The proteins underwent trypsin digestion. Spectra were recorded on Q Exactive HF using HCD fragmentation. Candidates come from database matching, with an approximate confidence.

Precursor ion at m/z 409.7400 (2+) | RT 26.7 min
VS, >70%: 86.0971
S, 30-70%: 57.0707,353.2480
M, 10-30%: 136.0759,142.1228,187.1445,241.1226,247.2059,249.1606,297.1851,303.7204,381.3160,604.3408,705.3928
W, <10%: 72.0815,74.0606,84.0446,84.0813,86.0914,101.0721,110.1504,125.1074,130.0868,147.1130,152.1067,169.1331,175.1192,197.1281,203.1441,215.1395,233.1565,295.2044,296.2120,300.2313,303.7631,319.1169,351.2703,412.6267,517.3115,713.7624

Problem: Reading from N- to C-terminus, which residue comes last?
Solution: Residue: arginine (R).

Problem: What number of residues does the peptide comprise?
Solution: 7 amino acid residues.

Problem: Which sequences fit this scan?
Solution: LTSTQLR, 95%

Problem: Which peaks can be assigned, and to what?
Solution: imm(T) = 74.06; imm(Q-NH3) = 84.04; imm(L/I) = 86.10; imm(Q) = 101.07; y1+ = 175.12; a2+ = 187.14; b2-H2O+ = 197.13; b2+ = 215.14; y4+ = 517.31; y5+ = 604.34; y6+ = 705.39

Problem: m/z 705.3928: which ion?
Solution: mz=705.3928; ion=y6+; description=the last 6 residues (TSTQLR), charge 1+

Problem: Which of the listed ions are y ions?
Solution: y1, y4, y5 and y6.

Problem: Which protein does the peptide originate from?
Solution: Large ribosomal subunit protein bL19 (rplS, A0A3F3GX72), residues 10 to 16.